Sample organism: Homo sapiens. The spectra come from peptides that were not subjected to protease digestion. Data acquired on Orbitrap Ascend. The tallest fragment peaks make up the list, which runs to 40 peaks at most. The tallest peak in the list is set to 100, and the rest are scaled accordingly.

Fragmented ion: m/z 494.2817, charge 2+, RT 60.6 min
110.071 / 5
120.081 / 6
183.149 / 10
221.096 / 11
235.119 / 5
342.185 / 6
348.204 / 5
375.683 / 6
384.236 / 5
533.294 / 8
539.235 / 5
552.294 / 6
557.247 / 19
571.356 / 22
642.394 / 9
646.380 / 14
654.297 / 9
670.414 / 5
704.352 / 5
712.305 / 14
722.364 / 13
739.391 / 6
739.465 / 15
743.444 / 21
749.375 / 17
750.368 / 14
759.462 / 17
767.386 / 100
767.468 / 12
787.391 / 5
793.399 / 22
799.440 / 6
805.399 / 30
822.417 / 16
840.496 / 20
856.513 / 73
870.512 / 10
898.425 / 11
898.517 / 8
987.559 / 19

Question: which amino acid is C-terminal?
A = alanine.

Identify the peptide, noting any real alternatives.
MPLLKSEVA (very strong, 99%)

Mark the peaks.
b3	342.185
y5	533.294
y6	646.380
y7	759.462
b7	799.440
y8	856.513
precursor	987.559

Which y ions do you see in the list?
y5, y6, y7 and y8.